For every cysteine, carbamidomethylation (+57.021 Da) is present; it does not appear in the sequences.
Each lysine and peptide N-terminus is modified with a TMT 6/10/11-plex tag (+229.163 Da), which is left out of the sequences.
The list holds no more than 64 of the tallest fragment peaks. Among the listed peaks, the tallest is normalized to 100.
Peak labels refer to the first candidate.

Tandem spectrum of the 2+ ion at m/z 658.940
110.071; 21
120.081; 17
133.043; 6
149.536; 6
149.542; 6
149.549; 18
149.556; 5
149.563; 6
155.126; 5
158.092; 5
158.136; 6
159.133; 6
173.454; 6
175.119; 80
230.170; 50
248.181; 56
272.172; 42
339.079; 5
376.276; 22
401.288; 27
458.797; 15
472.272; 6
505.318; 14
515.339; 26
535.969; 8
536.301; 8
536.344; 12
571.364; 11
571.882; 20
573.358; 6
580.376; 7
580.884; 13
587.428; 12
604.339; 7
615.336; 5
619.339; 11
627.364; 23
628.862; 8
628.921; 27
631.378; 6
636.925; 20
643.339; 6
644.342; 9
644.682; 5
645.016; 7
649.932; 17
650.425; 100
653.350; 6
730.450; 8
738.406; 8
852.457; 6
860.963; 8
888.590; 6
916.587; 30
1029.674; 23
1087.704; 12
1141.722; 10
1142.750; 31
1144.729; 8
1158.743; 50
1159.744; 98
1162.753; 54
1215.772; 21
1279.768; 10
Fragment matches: prec-NH3 2+ = 650.425, y1 = 175.119, cleaved tag = 230.170, b6 = 1142.750, b4 = 916.587, y3 = 401.288, b5 2+ = 515.339, b5 = 1029.674, b6 2+ = 571.882, prec-H2O 2+ = 649.932, b4 2+ = 458.797, b1 = 587.428, y6 = 730.450, a4 = 888.590, y5 = 631.378, y1-NH3 = 158.092
Candidate sequences:
1. KVTELLR: 0.80
2. KLSELLR: 0.15
The fragments do not clearly separate these candidates.

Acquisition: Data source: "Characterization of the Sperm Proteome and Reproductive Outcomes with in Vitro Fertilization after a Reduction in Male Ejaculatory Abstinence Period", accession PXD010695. The origin of the sample is Homo sapiens. The digest was prepared with trypsin. Spectra were acquired by HCD fragmentation; the instrument was Orbitrap Fusion.